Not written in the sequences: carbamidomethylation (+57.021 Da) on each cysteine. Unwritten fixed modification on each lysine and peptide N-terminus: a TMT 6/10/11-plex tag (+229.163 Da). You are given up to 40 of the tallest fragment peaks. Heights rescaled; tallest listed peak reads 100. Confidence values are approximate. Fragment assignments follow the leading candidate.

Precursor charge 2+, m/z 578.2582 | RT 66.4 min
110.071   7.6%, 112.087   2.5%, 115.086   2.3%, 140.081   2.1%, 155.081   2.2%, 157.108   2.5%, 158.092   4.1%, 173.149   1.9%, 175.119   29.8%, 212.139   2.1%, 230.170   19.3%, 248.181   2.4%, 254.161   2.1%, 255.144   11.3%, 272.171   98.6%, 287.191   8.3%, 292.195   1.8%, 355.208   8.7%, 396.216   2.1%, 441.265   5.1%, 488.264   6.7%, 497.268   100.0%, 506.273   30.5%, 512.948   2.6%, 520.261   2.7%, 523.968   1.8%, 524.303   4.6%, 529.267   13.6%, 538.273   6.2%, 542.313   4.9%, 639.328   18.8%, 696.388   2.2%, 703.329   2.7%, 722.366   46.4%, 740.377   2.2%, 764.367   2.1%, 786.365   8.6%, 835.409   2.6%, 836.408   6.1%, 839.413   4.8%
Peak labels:
y(1) 175.119
y(2) 272.171
b(1) 287.191
b(3) 441.265
b(5) 703.329
y(1)-H2O 157.108
y(1)-NH3 158.092
y(2)-H2O 254.161
y(2)-NH3 255.144
y(3)-H3PO4 355.208
b(4)-CH4SO 524.303
b(5)-CH4SO 639.328
b(6)-H3PO4 786.365
precursor-H3PO4 2+ 529.267
Imm-R-NH3 112.087
whole tag 230.170
Possible peptides:
* GPGM(ox)DT(ph)PR [high, 99%]
Modifications: oxidation on M4 and phosphorylation on T6; Elemental formula: C41[13C]4H76N12[15N]O18PS; Theoretical neutral mass: 1154.4994 Da; Precursor mass error: +2.1 ppm; Cleavages seen: 5 of 7; Stretches of unproven order: P2-G3, M4-D5

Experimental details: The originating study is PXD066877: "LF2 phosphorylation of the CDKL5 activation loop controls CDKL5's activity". Species sampled: Chlamydomonas reinhardtii. Experimental condition: method: TMT 6-plex, Q Exactive Plus. The digest was prepared with trypsin. Fragmentation | HCD.